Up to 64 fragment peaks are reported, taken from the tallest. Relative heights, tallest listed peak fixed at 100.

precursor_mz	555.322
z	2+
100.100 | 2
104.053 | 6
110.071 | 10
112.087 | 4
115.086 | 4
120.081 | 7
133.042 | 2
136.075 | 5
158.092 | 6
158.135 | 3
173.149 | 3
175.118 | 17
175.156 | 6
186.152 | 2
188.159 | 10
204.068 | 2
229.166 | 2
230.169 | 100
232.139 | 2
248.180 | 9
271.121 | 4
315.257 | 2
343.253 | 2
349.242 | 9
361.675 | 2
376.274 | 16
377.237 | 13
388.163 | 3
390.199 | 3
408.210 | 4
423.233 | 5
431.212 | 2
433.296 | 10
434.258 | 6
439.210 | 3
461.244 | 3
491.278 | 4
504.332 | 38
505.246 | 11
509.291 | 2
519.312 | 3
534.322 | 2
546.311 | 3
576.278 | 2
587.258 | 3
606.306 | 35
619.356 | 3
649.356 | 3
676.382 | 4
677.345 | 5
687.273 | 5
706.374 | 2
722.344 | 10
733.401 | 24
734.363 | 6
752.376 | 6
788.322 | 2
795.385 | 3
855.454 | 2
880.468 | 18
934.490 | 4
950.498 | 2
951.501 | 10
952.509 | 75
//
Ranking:
* [+229.1629]-FGGDAGK[+229.1629] (confidence 99%)
Modified residues: a TMT 6/10/11-plex tag on the N-terminus and a TMT 6/10/11-plex tag on K7 | Elemental formula: C44[13C]8H82N10[15N]2O14 | Backbone bonds with an ion: 6 of 6 | Protein match: Carboxylic ester hydrolase (NEMVEDRAFT_v1g160761, A7RN08) | Location: 196-202 | Precursor neutral mass: 1108.629 Da | Order not shown by the fragments: none
Peaks accounted for: {"120.081": "Imm-F", "230.169": "whole tag", "349.242": "a1", "376.274": "y1", "377.237": "b1", "433.296": "y2", "434.258": "b2", "491.278": "b3", "504.332": "y3", "546.311": "p-H2O^2", "606.306": "b4", "619.356": "y4", "676.382": "y5", "677.345": "b5", "706.374": "a6", "733.401": "y6", "734.363": "b6"}

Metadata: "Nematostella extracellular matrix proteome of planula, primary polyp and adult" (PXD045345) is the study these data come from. Source species: Nematostella vectensis. Protein cleavage by trypsin. Spectrometer: Q Exactive.